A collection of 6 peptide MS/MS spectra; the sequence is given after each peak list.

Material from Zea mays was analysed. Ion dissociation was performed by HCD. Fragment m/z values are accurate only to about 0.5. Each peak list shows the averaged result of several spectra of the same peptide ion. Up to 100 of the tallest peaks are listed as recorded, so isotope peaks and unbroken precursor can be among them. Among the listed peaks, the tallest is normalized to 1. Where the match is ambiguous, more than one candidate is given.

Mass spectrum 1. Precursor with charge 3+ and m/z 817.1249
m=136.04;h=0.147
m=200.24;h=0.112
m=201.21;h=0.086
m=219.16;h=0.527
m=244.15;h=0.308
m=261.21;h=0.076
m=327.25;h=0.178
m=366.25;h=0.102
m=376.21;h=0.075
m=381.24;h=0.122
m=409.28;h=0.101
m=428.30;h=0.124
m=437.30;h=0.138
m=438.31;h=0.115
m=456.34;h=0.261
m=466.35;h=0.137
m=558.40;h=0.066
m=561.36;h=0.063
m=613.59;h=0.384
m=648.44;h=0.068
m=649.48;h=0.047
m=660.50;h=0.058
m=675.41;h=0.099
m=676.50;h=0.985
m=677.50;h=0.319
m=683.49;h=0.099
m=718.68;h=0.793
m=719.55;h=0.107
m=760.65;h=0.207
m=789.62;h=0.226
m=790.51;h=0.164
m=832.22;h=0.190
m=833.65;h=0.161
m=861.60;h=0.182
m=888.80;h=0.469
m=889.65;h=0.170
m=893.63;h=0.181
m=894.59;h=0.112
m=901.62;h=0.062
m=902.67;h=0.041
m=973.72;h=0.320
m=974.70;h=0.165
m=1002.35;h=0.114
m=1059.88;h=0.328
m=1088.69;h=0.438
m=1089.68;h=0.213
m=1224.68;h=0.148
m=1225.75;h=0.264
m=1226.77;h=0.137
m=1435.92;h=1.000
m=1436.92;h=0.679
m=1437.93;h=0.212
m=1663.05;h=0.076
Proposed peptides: {"AFIDQVINIPLHDIAIPLSGFR": "99%"}
Bond coverage: 13 of 21
Annotated peaks: 219.16 [b2], 409.28 [y11+++], 466.35 [y4], 558.40 [b5-NH3], 561.36 [y5-H2O], 613.59 [y11++], 676.50 [y6], 677.50 [y6 isotope], 718.68 [y13++], 789.62 [y7], 832.22 [y15++], 888.80 [y16++], 901.62 [b8], 902.67 [b8 isotope], 973.72 [y9], 974.70 [y9 isotope], 1002.35 [y18++], 1059.88 [y19++], 1088.69 [y10], 1089.68 [y10 isotope], 1224.68 [b11], 1225.75 [y11], 1226.77 [y11 isotope], 1435.92 [y13], 1436.92 [y13 isotope], 1663.05 [y15]

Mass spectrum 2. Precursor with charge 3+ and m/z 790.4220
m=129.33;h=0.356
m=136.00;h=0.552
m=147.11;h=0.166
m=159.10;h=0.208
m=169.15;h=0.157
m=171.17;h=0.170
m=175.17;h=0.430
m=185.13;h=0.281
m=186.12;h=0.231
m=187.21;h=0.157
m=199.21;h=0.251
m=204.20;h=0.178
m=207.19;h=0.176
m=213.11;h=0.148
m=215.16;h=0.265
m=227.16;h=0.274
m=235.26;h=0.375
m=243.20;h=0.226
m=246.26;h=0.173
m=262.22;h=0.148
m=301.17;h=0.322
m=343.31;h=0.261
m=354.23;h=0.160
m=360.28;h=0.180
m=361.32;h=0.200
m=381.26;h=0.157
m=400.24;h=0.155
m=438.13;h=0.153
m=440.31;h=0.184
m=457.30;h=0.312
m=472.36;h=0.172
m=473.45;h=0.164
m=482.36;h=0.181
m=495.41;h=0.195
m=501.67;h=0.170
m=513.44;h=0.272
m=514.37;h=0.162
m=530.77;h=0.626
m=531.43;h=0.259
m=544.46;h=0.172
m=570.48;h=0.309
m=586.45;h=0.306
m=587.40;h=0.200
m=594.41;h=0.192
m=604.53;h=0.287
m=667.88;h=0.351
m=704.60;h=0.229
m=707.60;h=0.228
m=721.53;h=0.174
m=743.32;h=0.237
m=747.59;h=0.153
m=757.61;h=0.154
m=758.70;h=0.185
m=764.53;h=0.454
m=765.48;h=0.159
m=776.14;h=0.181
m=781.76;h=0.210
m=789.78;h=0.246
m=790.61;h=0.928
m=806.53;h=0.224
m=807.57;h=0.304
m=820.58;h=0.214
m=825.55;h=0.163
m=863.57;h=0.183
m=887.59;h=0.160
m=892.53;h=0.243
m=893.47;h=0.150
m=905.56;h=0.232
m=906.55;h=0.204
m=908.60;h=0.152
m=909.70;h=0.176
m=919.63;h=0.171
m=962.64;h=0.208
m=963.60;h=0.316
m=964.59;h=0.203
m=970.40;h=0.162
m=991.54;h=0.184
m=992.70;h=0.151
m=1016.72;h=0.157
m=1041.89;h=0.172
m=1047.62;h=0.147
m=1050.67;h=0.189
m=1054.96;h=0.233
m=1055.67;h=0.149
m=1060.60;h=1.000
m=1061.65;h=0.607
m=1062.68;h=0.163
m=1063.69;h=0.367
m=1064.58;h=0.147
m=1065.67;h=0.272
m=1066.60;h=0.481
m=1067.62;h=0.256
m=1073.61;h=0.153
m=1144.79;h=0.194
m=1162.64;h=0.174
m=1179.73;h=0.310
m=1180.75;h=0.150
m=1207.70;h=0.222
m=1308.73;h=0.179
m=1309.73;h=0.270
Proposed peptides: {"AAPEPHFLVVTFPAQGHINPAR": "99%"}
Bond coverage: 15 of 21
Annotated peaks: 175.17 [y1], 246.26 [y2], 343.31 [y3], 440.31 [y4-NH3], 457.30 [y4], 570.48 [y5], 604.53 [y11++], 667.88 [y18+++], 704.60 [y13++], 764.53 [y7], 765.48 [y7 isotope], 863.57 [b8], 892.53 [y8], 893.47 [y8 isotope], 962.64 [b9], 963.60 [y9], 964.59 [y9 isotope], 1060.60 [y10], 1065.67 [y19++], 1162.64 [b11], 1207.70 [y11], 1308.73 [y12], 1309.73 [b12]

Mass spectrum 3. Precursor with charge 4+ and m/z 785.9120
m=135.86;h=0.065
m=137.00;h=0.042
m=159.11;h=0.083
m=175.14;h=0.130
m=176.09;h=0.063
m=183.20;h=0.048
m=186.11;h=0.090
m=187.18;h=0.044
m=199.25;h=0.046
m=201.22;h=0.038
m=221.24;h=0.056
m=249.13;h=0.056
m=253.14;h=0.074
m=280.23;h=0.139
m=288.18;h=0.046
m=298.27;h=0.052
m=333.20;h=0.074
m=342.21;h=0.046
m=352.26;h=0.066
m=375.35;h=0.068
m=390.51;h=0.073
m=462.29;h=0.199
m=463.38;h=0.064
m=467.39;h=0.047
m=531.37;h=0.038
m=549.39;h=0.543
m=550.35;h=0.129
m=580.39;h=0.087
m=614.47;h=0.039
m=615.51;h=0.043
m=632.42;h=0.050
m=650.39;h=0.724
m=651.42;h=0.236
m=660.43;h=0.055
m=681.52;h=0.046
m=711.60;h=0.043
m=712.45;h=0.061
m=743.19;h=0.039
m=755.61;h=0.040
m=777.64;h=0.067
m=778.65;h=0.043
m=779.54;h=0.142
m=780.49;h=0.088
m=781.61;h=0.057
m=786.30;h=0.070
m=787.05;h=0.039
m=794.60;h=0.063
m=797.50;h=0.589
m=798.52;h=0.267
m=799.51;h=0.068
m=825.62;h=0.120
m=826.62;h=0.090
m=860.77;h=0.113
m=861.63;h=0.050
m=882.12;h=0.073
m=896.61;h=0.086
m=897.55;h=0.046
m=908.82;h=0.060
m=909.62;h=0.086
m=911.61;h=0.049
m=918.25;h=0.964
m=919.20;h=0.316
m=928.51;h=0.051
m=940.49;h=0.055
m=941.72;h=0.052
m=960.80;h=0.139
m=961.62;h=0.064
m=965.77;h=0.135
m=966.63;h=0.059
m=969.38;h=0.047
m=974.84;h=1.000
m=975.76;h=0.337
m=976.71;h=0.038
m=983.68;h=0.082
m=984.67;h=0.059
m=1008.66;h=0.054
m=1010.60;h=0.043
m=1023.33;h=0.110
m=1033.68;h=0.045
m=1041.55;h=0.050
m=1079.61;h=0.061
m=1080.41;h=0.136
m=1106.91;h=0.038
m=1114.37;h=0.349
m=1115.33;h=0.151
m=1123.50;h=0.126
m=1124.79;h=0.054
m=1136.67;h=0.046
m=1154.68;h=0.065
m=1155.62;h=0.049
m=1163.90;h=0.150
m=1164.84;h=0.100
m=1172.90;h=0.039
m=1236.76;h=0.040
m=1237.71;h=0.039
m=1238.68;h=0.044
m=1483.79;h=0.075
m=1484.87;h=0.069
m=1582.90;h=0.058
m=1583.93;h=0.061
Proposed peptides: {"ANFLEHLDTLTLDVHDIPLSVFTSSSLR": "99%"}
Bond coverage: 20 of 27
Annotated peaks: 175.14 [y1], 186.11 [b2], 333.20 [b3], 375.35 [y3], 462.29 [y4], 463.38 [y4 isotope], 531.37 [y5-H2O], 549.39 [y5], 550.35 [y5 isotope], 632.42 [y6-H2O], 650.39 [y6], 651.42 [y6 isotope], 712.45 [b6], 779.54 [y7-H2O], 780.49 [y7-H2O isotope], 797.50 [y7], 798.52 [y7 isotope], 825.62 [b7], 860.77 [b15++], 896.61 [y8], 897.55 [y8 isotope], 918.25 [b16++], 940.49 [b8], 965.77 [b17-H2O++], 974.84 [b17++], 983.68 [y9], 984.67 [y9 isotope], 1023.33 [b18++], 1041.55 [b9], 1114.37 [b20-H2O++], 1123.50 [b20++], 1136.67 [b10-H2O], 1154.68 [b10], 1155.62 [b10 isotope], 1163.90 [b21-H2O++], 1172.90 [b21++], 1238.68 [b11-NH3], 1582.90 [b14], 1583.93 [b14 isotope]

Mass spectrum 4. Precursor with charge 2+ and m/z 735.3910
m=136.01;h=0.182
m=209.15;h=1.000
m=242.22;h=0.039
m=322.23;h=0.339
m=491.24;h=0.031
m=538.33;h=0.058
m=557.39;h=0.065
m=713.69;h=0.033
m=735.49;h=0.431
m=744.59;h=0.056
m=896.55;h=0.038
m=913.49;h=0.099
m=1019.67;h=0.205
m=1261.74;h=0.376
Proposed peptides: {"AHIESGGFNISPLK": "90%"}
Bond coverage: 5 of 13
Annotated peaks: 209.15 [b2], 242.22 [y2-H2O], 322.23 [b3], 538.33 [b5], 557.39 [y5], 896.55 [b9-NH3], 913.49 [b9], 1019.67 [y10], 1261.74 [y12]

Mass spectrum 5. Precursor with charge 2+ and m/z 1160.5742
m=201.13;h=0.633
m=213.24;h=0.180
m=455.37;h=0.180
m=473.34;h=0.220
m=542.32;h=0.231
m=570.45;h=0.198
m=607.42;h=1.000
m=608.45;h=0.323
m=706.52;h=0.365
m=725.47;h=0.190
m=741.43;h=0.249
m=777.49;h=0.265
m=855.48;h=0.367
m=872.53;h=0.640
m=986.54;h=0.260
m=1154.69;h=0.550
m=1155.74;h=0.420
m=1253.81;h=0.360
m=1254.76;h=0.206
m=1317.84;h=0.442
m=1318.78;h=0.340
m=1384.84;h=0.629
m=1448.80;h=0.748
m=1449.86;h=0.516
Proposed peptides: {"AEEDVTNIMVLAEQAVALEM(ox)K": "90%"}
Bond coverage: 6 of 20
Annotated peaks: 201.13 [b2], 607.42 [y5], 608.45 [y5 isotope], 706.52 [y6], 741.43 [b7-H2O], 777.49 [y7], 855.48 [b8-NH3], 872.53 [b8], 986.54 [b9-NH3], 1317.84 [y12], 1318.78 [y12 isotope], 1448.80 [y13], 1449.86 [y13 isotope]

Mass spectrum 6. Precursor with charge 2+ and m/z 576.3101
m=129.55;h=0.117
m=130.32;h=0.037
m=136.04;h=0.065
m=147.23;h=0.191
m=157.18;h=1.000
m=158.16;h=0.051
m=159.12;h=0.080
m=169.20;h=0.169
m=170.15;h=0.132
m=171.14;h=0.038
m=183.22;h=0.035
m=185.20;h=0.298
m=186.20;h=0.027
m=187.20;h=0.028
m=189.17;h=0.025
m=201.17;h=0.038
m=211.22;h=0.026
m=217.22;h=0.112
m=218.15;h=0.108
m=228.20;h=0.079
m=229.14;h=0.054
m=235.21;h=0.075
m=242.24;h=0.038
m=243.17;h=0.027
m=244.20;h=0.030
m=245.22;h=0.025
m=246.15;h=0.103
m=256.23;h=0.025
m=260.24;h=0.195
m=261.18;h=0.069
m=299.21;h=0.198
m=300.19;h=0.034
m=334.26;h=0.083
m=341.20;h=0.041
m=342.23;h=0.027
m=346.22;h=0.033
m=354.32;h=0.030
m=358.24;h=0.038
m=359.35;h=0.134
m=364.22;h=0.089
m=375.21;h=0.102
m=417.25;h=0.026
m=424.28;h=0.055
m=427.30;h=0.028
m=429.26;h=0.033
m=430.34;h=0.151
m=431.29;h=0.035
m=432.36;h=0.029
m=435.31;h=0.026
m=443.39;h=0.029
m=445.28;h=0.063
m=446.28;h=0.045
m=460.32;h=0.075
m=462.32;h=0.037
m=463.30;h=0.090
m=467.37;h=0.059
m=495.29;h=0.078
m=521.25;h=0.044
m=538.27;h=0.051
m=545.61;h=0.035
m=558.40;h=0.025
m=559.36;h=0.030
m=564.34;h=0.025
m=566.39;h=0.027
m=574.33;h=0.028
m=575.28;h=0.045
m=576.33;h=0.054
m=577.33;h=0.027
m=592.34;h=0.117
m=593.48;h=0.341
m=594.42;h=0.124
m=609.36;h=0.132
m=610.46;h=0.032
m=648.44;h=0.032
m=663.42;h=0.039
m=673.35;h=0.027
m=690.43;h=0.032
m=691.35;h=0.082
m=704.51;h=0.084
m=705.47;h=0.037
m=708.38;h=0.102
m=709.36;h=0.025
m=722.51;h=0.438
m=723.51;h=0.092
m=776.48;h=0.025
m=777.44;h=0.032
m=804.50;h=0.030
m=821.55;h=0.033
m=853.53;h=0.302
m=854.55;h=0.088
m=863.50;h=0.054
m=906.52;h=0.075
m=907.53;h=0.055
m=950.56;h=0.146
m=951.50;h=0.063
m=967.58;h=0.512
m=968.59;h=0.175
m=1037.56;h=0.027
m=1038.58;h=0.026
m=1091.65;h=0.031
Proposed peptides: {"ALNMEYAVIK": "99%"}
Bond coverage: 7 of 9
Annotated peaks: 147.23 [y1], 157.18 [a2], 185.20 [b2], 242.24 [y2-H2O], 260.24 [y2], 299.21 [b3], 359.35 [y3], 430.34 [y4 or b4], 559.36 [b5], 593.48 [y5], 594.42 [y5 isotope], 704.51 [y6-H2O], 722.51 [y6], 723.51 [y6 isotope], 776.48 [b7-NH3], 853.53 [y7], 854.55 [y7 isotope], 950.56 [y8-NH3], 951.50 [y8-NH3 isotope], 967.58 [y8], 968.59 [y8 isotope]